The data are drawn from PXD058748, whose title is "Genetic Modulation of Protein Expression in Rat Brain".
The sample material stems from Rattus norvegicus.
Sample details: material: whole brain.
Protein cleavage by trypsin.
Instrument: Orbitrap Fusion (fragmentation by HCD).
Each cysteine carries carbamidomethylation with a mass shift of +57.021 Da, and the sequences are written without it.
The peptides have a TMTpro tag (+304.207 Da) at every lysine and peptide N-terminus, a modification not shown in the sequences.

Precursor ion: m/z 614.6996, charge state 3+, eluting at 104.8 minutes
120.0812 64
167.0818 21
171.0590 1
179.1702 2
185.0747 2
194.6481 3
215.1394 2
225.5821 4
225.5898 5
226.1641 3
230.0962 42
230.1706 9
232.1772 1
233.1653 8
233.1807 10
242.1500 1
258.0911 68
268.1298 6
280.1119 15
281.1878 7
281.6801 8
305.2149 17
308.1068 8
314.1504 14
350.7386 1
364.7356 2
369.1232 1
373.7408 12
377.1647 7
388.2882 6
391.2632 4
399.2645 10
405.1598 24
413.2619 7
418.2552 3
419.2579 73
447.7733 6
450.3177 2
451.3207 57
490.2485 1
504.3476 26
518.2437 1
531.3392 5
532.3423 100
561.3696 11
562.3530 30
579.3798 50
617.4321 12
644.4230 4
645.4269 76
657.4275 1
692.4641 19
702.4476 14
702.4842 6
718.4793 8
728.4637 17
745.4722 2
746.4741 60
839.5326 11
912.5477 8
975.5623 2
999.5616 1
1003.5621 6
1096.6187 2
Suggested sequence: NLLTPCFIQK
How sure: very high, 99%
Formula: C72[13C]14H142N16[15N]4O21S
Mass error: +2.1 ppm
Explained intensity: 81%
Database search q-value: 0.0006
Interpreted peaks:
120.0812: Imm-F
215.1394: LT internal
226.1641: y1++
230.0962: PC-CO internal
242.1500: IQ internal
258.0911: PC internal
280.1119: CF-CO internal
281.6801: y2-NH3++
305.2149: whole tag
308.1068: CF internal
391.2632: a1
405.1598: PCF internal
419.2579: b1
451.3207: y1
504.3476: a2
518.2437: PCFI internal
532.3423: b2
561.3696: y2-H2O
562.3530: y2-NH3
579.3798: y2
617.4321: a3
645.4269: b3
692.4641: y3
718.4793: a4
728.4637: b4-H2O
746.4741: b4
839.5326: y4
975.5623: a6
999.5616: y5
1003.5621: b6
1096.6187: y6